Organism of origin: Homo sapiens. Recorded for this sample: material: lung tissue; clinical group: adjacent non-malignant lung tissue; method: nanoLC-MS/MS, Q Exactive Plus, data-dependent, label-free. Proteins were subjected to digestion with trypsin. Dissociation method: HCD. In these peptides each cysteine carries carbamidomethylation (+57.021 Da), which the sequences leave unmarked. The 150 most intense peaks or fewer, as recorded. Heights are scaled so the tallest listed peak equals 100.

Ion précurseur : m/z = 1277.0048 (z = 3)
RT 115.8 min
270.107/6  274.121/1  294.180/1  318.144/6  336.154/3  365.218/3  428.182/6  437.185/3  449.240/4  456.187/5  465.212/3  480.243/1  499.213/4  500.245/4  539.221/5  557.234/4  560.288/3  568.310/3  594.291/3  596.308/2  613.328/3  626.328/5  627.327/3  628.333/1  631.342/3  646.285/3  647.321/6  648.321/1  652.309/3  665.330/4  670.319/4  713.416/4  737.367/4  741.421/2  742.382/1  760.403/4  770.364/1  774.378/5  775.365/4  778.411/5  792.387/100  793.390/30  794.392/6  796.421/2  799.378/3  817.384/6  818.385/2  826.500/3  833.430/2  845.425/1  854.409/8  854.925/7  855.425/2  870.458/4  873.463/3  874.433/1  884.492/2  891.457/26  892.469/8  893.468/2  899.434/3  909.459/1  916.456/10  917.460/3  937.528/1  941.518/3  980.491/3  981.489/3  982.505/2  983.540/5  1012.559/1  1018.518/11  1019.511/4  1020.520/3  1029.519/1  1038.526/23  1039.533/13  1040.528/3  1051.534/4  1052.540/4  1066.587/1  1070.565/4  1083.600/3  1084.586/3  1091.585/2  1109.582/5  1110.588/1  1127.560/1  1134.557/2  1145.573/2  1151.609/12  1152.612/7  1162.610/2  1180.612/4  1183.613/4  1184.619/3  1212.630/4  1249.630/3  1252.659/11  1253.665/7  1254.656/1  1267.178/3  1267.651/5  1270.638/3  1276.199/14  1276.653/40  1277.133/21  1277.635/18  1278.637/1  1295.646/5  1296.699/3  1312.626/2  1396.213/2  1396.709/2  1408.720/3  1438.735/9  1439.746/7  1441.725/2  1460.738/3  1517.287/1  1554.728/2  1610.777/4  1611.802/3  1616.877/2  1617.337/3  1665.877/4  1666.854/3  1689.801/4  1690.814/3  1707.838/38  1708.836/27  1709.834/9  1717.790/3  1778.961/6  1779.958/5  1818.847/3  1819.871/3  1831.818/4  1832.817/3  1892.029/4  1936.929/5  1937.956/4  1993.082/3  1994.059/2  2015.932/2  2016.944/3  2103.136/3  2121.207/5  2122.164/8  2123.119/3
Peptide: FSTFLSLLEAADLKELLTQPGDWTLFVPTNDAFK with an M+1 precursor
Confidence: 70%
Next best: FSTFLSLLEAADLKELLTQ[+0.9840]PGDWTLFVPTNDAFK (20%)
Either deamidation, or the instrument picked a heavier isotope.
Observed mass: 3827.993 Da (M+1 peak)
Explained peaks under the best match:
y(2) 294.180
y(3) 365.218
y(4) 480.243
y(5) 594.291
y(7) 792.387
y(8) 891.457
y(9) 1038.526
y(10) 1151.609
y(11) 1252.659
y(12) 1438.735
y(14) 1610.777
y(15) 1707.838
y(15)²⁺ 854.409
y(17) 1936.929
y(22)²⁺ 1267.178
b(3) 336.154
b(5) 596.308
b(7) 796.421
b(10) 1109.582
b(11) 1180.612
b(12) 1295.646
b(13) 1408.720
b(15) 1665.877
b(15)²⁺ 833.430
b(16) 1778.961
b(17) 1892.029
b(18) 1993.082
y(7)-H2O 774.378
y(7)-NH3 775.365
y(8)-NH3 874.433
y(15)-H2O 1689.801
y(15)-H2O²⁺ 845.425
y(16)-NH3 1818.847
y(16)-H2O²⁺ 909.459
b(3)-H2O 318.144
b(4)-H2O 465.212
b(6)-H2O 665.330
b(7)-H2O 778.411
b(10)-H2O 1091.585
b(11)-H2O 1162.610
b(14)-NH3²⁺ 760.403
b(17)-H2O²⁺ 937.528
b(19)-H2O 2103.136
b(26)-NH3²⁺ 1460.738
a(5) 568.310
a(12) 1267.651
precursor-H2O³⁺ 1270.638
internal PGD 270.107
internal STFL 449.240
internal PGDW 456.187
internal PTNDA 499.213
internal PGDWT 557.234
internal PTNDAF 646.285
internal PGDWTL 670.319
y(7)+i 793.390
y(7)+2i 794.392
y(9)+i 1039.533
y(9)+2i 1040.528
b(10)+i 1110.588
y(10)+i 1152.612
y(11)+i 1253.665
y(12)+i 1439.746
y(15)-H2O+i 1690.814
y(15)+i 1708.836
y(15)+2i 1709.834
b(16)+i 1779.958